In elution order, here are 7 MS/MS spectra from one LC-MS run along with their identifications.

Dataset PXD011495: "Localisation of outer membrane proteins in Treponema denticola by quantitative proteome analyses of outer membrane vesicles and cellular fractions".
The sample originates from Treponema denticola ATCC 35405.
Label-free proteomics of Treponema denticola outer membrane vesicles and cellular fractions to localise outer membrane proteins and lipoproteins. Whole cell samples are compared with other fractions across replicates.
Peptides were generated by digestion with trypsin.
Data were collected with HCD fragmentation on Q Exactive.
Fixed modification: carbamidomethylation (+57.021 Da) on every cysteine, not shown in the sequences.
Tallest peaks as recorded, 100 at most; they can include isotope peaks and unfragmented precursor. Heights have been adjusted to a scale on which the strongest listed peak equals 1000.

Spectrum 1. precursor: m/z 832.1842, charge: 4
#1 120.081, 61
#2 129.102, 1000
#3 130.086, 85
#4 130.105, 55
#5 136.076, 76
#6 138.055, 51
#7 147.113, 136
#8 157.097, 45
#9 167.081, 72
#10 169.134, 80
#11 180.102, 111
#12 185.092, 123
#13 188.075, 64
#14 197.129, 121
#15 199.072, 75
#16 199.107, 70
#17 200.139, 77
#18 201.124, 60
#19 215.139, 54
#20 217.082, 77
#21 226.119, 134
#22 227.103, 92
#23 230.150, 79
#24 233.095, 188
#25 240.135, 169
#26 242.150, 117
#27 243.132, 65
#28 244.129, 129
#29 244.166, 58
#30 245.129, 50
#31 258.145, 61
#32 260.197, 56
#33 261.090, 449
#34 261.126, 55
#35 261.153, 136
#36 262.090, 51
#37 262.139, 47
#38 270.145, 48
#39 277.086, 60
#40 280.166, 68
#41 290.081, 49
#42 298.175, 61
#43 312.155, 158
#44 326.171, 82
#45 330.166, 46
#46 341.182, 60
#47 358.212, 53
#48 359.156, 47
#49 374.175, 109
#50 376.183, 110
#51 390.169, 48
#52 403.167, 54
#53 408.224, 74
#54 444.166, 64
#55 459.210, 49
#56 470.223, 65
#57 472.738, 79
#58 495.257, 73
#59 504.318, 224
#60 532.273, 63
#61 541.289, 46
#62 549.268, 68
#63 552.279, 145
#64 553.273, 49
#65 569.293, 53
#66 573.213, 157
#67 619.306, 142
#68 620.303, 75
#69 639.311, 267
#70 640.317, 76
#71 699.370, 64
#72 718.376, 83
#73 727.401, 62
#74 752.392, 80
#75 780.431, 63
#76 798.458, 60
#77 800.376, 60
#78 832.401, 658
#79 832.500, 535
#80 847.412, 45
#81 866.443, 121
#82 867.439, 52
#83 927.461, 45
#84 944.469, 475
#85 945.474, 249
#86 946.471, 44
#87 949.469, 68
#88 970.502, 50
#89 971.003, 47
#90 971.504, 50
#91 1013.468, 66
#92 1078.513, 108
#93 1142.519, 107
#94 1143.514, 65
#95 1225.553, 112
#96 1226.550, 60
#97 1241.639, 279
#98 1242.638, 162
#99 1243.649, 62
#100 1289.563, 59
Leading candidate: ESLEKPVISSDKAPTAAETKPSIPEVSGVNDK selected as M+2
Confidence: 0.90
Share of listed intensity explained: 39%
Backbone bonds with an ion: 13 of 31
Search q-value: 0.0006
Precursor neutral mass: 3324.708 Da (M+2 peak)
Stretches of unproven order: E1-S2, K5-A13, P14-K20, P21-I23, G28-V29
Matched peaks:
ion	m/z
y1-H2O	129.102
y1-NH3	130.086
y1-H2O isotope	130.105
y1	147.113
b2-H2O	199.072
b2	217.082
y2-H2O	244.129
y2-H2O isotope	245.129
y2	262.139
int(APT)	270.145
int(PSI-H2O)	280.166
int(PSI)	298.175
b3-H2O	312.155
int(PEV)	326.171
b3	330.166
int(APTA)	341.182
y3-NH3	359.156
y3	376.183
b4	459.210
int(PTAAE)	470.223
y9++	472.738
y5	532.273
b5-H2O	569.293
y6	619.306
y7	718.376
y8	847.412
y9	944.469
y9 isotope	945.474
y9 2nd isotope	946.471
y19++	970.502
y19++ isotope	971.003
y19++ 2nd isotope	971.504
y12	1241.639
y12 isotope	1242.638
y12 2nd isotope	1243.649

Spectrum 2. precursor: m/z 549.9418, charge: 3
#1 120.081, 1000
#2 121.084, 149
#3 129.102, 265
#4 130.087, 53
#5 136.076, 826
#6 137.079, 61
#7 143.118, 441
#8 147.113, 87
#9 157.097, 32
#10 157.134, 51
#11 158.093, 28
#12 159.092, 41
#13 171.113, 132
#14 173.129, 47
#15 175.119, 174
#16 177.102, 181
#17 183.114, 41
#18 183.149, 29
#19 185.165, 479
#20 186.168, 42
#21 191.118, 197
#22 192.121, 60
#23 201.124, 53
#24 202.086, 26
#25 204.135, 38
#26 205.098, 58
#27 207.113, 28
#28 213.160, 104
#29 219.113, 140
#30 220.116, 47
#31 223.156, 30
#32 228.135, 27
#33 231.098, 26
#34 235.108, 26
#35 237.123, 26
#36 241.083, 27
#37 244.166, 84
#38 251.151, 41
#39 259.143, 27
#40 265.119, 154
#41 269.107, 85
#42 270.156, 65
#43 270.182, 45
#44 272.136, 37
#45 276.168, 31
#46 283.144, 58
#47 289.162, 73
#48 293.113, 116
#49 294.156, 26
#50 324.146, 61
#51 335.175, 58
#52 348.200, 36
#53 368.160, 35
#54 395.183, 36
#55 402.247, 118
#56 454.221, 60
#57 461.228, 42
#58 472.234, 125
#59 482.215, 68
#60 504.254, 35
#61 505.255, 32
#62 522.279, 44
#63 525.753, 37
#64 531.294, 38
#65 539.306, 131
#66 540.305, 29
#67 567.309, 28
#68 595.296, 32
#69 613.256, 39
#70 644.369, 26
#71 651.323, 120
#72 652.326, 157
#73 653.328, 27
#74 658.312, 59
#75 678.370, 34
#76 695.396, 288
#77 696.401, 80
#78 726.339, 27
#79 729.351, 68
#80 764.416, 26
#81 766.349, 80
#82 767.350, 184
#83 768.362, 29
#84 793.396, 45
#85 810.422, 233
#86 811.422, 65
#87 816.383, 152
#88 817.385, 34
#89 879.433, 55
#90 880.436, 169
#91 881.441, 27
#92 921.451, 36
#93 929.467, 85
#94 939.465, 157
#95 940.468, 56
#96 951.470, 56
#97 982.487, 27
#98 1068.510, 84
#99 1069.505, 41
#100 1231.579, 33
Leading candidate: LVGFYEEN[+0.9840]GVHLNR
Confidence: 0.99
Share of listed intensity explained: 59%
Backbone bonds with an ion: 11 of 13
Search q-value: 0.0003
Precursor neutral mass: 1646.804 Da
Stretches of unproven order: L1-V2, G9-V10
Matched peaks:
ion	m/z
imm. F	120.081
imm. F isotope	121.084
int(VG-CO)	129.102
imm. Y	136.076
imm. Y isotope	137.079
int(VG)	157.097
y1-NH3	158.093
y1	175.119
int(GF-CO)	177.102
a2	185.165
a2 isotope	186.168
int(GF)	205.098
b2	213.160
int(HL-CO)	223.156
int(LN)	228.135
int(HL)	251.151
int(YE-CO)	265.119
y4++	270.156
b3	270.182
y2-NH3	272.136
y2	289.162
int(YE)	293.113
int(GVH)	294.156
y6++	348.200
int(GFY)	368.160
y3	402.247
y8-H2O++	461.228
y4-NH3	522.279
y9-H2O++	525.753
y4	539.306
y4 isotope	540.305
y6-NH3	678.370
y6	695.396
y6 isotope	696.401
y7-NH3	793.396
y7	810.422
y7 isotope	811.422
y8-H2O	921.451
y8	939.465
y8 isotope	940.468
y9	1068.510
y9 isotope	1069.505
y10	1231.579

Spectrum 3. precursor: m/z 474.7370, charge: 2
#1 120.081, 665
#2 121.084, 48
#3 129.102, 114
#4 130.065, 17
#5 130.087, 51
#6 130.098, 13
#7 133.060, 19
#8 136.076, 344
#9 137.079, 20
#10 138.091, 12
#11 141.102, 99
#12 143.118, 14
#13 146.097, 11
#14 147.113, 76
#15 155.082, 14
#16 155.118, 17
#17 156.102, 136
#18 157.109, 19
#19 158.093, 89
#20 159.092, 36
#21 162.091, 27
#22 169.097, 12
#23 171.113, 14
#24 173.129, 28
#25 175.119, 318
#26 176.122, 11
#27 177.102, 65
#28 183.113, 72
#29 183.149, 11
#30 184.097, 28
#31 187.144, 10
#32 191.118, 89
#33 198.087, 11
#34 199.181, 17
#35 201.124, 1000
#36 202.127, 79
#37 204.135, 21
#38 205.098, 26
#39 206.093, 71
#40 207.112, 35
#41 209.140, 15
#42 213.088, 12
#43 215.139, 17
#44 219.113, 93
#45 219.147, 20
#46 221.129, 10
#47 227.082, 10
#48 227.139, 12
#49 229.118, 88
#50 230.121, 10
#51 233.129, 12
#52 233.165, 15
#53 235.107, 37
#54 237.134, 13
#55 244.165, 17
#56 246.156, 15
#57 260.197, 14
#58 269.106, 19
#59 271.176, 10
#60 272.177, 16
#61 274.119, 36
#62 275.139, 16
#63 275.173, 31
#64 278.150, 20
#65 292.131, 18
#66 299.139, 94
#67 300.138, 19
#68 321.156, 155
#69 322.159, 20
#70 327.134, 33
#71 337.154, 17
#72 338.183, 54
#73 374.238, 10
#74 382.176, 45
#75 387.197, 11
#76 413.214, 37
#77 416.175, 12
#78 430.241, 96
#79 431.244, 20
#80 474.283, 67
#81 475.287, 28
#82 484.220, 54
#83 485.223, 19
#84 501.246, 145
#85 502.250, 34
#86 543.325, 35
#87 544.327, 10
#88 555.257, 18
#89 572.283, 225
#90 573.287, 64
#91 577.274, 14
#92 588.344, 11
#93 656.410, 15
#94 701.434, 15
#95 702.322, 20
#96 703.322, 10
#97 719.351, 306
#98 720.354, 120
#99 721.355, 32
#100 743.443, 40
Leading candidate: DIFAYYR selected as M+1
Confidence: 0.98
Share of listed intensity explained: 70%
Backbone bonds with an ion: 5 of 6
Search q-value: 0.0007
Precursor neutral mass: 947.459 Da (M+1 peak)
Stretches of unproven order: D1-I2
Matched peaks:
ion	m/z
imm. F	120.081
imm. F isotope	121.084
imm. Y	136.076
imm. Y isotope	137.079
y1-H2O	157.109
y1-NH3	158.093
y1	175.119
y1 isotope	176.122
int(FA-CO)	191.118
a2	201.124
a2 isotope	202.127
int(AY-CO)	207.112
int(FA)	219.113
b2	229.118
b2 isotope	230.121
int(AY)	235.107
int(YY-CO)	299.139
y2-NH3	321.156
y2-NH3 isotope	322.159
int(YY)	327.134
y2	338.183
int(FAY)	382.176
y3-NH3	484.220
y3-NH3 isotope	485.223
y3	501.246
y3 isotope	502.250
y4-NH3	555.257
y4	572.283
y4 isotope	573.287
y5-NH3	702.322
y5-NH3 isotope	703.322
y5	719.351
y5 isotope	720.354
y5 2nd isotope	721.355

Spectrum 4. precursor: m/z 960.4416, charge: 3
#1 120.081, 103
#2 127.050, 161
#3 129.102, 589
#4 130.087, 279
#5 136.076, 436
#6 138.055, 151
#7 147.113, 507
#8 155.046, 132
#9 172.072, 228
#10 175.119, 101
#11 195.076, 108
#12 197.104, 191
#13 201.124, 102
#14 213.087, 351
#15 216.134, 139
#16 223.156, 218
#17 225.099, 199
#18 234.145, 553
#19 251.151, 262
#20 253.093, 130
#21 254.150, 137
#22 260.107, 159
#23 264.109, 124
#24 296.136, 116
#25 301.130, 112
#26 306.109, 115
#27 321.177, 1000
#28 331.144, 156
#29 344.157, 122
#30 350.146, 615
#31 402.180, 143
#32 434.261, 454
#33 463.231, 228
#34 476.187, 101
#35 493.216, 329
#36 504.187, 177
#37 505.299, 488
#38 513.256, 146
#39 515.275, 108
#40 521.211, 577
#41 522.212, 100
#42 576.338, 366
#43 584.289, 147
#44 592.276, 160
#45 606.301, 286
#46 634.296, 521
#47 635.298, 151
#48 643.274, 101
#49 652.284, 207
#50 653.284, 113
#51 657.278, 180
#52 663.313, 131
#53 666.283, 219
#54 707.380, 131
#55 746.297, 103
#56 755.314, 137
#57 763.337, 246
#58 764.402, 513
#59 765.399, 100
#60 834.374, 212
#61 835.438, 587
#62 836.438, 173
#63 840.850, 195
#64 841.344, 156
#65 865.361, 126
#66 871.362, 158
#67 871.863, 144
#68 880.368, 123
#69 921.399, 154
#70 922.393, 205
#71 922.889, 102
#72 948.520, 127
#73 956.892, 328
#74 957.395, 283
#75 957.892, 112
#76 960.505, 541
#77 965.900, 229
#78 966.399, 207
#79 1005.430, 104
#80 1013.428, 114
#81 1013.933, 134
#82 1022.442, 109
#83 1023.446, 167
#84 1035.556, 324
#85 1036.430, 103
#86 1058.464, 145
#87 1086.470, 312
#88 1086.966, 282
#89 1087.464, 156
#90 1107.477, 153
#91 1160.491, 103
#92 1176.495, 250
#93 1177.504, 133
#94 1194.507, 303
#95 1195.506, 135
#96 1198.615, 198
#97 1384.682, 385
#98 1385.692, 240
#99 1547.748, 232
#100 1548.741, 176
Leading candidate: GNPDHIEASN[+0.9840]ASHYGEYSIAGMAALSSK selected as M+1
Confidence: 0.90
Share of listed intensity explained: 82%
Backbone bonds with an ion: 23 of 27
Precursor neutral mass: 2878.303 Da (M+1 peak)
Stretches of unproven order: G1-N2, P3-H5, G15-E16
Matched peaks:
ion	m/z
y1-H2O	129.102
y1-NH3	130.087
imm. Y	136.076
y1	147.113
b2-NH3	155.046
b2	172.072
int(SH-CO)	197.104
int(SI)	201.124
int(PD)	213.087
y2-H2O	216.134
int(HI-CO)	223.156
int(SH)	225.099
y2	234.145
int(HI)	251.151
int(DH)	253.093
int(AGM)	260.107
int(ASH)	296.136
int(HY)	301.130
y3	321.177
int(AGMA)	331.144
int(PDH)	350.146
y4	434.261
int(PDHI)	463.231
a5	493.216
b5-NH3	504.187
y5	505.299
b5	521.211
b5 isotope	522.212
y6	576.338
int(PDHIE)	592.276
a6	606.301
b6	634.296
b6 isotope	635.298
b13-H2O++	657.278
int(PDHIEA)	663.313
b13++	666.283
y7	707.380
b7	763.337
y8	764.402
y8 isotope	765.399
b8	834.374
y9	835.438
y9 isotope	836.438
b16++	840.850
b16++ isotope	841.344
b9	921.399
b17++	922.393
b17++ isotope	922.889
y10	948.520
b18-H2O++	956.892
b18-H2O++ isotope	957.395
b18-H2O++ 2nd isotope	957.892
b18++	965.900
b18++ isotope	966.399
b19-H2O++	1013.428
b19-H2O++ isotope	1013.933
b19++	1022.442
y11	1035.556
b10	1036.430
b21++	1086.470
b21++ isotope	1086.966
b21++ 2nd isotope	1087.464
b11	1107.477
b12-H2O	1176.495
b12-H2O isotope	1177.504
b12	1194.507
b12 isotope	1195.506
y12	1198.615
y14	1384.682
y14 isotope	1385.692
y15	1547.748
y15 isotope	1548.741

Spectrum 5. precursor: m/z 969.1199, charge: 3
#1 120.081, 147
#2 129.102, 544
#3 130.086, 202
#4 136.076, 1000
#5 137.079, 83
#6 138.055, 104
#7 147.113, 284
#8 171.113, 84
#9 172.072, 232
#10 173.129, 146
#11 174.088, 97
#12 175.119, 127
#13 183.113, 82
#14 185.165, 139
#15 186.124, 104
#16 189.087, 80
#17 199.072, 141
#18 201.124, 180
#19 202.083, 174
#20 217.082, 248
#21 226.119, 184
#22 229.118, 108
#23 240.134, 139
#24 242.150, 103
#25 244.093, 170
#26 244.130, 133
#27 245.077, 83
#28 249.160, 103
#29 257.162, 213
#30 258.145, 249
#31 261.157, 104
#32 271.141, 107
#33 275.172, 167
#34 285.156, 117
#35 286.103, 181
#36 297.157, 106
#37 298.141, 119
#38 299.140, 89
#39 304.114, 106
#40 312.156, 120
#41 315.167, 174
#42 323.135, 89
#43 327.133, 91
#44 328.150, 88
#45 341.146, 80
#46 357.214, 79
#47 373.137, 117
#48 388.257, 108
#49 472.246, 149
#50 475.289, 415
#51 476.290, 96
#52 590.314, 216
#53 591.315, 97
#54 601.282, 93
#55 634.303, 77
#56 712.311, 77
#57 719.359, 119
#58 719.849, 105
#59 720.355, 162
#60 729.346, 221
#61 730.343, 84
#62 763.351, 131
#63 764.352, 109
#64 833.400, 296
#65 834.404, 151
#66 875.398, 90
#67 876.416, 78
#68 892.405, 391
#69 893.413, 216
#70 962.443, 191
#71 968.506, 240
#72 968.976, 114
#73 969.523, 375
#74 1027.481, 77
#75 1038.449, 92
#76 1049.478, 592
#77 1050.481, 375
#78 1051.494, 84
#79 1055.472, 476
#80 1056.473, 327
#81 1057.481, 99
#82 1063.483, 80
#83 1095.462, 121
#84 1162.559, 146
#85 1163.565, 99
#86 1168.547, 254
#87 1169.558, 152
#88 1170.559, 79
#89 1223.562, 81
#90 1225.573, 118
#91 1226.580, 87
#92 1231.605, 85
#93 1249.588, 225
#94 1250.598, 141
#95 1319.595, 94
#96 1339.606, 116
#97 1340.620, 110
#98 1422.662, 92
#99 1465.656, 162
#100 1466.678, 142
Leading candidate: KDIDEQYYIGNVSESLSENEDSLQK selected as M+2
Confidence: 0.98
Share of listed intensity explained: 76%
Backbone bonds with an ion: 22 of 24
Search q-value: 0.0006
Precursor neutral mass: 2904.338 Da (M+2 peak)
Stretches of unproven order: K1-D2, S13-E14
Matched peaks:
ion	m/z
y1-H2O	129.102
y1-NH3	130.086
imm. Y	136.076
imm. Y isotope	137.079
y1	147.113
int(IG)	171.113
int(GN)	172.072
int(SL-CO)	173.129
int(SL-H2O)	183.113
int(SE-CO)	189.087
int(SE-H2O)	199.072
int(SL)	201.124
int(SE)	217.082
b2-H2O	226.119
int(DI)	229.118
int(LQ)	242.150
int(EN)	244.093
b2	244.130
int(DE)	245.077
y2-H2O	257.162
y2-NH3	258.145
int(GNV)	271.141
y2	275.172
int(IGN)	285.156
int(SES-H2O)	286.103
int(YY-CO)	299.140
int(SES)	304.114
int(YY)	327.133
b3	357.214
int(DEQ)	373.137
y3	388.257
b4	472.246
y4	475.289
y4 isotope	476.290
y5	590.314
y5 isotope	591.315
b5	601.282
b6-NH3	712.311
y6	719.359
b12++	719.849
b12++ isotope	720.355
b6	729.346
b6 isotope	730.343
y7	833.400
y7 isotope	834.404
b7	892.405
b7 isotope	893.413
y8	962.443
a8	1027.481
b8-NH3	1038.449
y9	1049.478
y9 isotope	1050.481
b8	1055.472
b8 isotope	1056.473
b8 2nd isotope	1057.481
y10	1162.559
y10 isotope	1163.565
b9	1168.547
b9 isotope	1169.558
b9 2nd isotope	1170.559
b10	1225.573
b10 isotope	1226.580
y11	1249.588
y11 isotope	1250.598
b11	1339.606
b11 isotope	1340.620
y13	1465.656

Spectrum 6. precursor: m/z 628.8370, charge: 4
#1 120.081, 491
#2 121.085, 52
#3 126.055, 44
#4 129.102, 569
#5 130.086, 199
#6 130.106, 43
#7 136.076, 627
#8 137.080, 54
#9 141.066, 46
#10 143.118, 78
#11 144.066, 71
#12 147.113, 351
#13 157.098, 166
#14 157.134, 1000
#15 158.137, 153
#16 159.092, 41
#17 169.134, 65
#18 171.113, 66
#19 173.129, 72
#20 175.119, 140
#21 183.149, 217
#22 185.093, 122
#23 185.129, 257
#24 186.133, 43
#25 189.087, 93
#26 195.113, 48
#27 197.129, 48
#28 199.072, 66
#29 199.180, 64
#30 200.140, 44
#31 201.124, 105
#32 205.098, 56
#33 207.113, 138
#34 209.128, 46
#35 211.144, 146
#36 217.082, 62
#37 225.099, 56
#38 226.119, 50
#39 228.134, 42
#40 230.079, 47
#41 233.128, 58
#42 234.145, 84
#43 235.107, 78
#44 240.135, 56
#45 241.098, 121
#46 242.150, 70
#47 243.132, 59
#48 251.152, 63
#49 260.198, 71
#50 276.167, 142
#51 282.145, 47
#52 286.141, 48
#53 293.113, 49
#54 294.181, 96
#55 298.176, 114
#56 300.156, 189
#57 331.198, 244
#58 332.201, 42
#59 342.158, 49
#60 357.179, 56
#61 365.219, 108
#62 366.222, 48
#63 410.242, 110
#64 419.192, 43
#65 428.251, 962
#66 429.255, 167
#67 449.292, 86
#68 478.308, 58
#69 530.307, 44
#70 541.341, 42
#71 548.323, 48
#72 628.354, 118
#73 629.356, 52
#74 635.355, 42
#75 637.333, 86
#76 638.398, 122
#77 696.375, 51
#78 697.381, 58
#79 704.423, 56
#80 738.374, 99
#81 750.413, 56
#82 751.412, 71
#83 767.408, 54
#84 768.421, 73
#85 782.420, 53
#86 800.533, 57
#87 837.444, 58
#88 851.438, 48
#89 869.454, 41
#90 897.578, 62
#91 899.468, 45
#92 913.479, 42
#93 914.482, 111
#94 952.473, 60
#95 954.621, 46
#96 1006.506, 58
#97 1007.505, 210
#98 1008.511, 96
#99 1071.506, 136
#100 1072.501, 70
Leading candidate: SPLIHSFSLEYEKDNLPLPPSK selected as M+1
Confidence: 0.98
Share of listed intensity explained: 41%
Backbone bonds with an ion: 11 of 21
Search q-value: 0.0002
Precursor neutral mass: 2511.319 Da (M+1 peak)
Stretches of unproven order: S1-P2, I4-H5, L9-P17
Matched peaks:
ion	m/z
imm. F	120.081
imm. F isotope	121.085
y1-H2O	129.102
y1-NH3	130.086
y1-H2O isotope	130.106
imm. Y	136.076
imm. Y isotope	137.080
y1	147.113
a2	157.098
b2	185.093
y2	234.145
int(PPS)	282.145
b3	298.176
y3	331.198
y3 isotope	332.201
y4-H2O	410.242
y4	428.251
y4 isotope	429.255
b5-H2O	530.307
y5	541.341
b5	548.323
b6	635.355
b7	782.420
b8-H2O	851.438
b8	869.454

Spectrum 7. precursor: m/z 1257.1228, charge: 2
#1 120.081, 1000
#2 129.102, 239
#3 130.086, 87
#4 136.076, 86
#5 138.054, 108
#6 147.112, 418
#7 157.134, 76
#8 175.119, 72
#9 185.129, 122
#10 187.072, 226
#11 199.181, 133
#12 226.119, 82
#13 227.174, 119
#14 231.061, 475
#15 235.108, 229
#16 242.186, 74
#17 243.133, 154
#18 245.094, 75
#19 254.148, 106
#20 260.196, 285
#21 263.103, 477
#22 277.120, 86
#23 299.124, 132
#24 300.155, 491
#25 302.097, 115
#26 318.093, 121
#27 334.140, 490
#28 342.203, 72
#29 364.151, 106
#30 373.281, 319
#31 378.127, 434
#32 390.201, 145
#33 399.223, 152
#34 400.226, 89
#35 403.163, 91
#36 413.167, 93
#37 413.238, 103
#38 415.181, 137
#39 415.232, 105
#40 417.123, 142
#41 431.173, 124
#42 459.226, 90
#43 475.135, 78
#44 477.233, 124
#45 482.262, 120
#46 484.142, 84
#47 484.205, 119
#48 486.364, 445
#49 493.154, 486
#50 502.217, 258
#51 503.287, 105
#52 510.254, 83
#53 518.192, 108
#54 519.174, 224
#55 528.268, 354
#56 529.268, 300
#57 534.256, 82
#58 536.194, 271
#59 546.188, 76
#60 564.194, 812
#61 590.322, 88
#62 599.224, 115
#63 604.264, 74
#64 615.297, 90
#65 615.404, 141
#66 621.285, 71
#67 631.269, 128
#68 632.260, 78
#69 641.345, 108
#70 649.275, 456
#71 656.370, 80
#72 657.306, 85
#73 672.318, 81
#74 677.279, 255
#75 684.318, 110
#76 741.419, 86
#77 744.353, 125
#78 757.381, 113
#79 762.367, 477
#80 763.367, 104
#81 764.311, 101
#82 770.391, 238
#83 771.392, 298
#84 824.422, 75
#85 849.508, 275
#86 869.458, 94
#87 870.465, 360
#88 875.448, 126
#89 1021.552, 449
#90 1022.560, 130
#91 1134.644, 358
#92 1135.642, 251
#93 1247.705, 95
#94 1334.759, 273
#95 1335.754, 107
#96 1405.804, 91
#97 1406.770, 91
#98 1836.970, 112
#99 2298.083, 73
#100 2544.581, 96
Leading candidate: DDFDALSDDLASILGDSFELLLK selected as M+1
Confidence: 0.99
Share of listed intensity explained: 53%
Backbone bonds with an ion: 17 of 22
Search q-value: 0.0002
Precursor neutral mass: 2512.231 Da (M+1 peak)
Stretches of unproven order: D8-L10, G15-D16, S17-F18
Matched peaks:
ion	m/z
imm. F	120.081
y1-H2O	129.102
y1-NH3	130.086
y1	147.112
b2	231.061
y2-H2O	242.186
y2	260.196
int(DAL)	300.155
int(SDD)	318.093
int(FDA)	334.140
int(SFE)	364.151
y3	373.281
b3	378.127
int(FEL)	390.201
int(ILGD)	399.223
int(ILGD) isotope	400.226
int(DDLA)	415.181
b4-H2O	475.135
int(SFEL)	477.233
y4	486.364
b4	493.154
int(FELL)	503.287
a5	536.194
b5-H2O	546.188
b5	564.194
y5	615.404
b6	677.279
b7	764.311
y7	849.508
y9	1021.552
y9 isotope	1022.560
y10	1134.644
y10 isotope	1135.642
y11	1247.705
y12	1334.759
y12 isotope	1335.754
y13	1405.804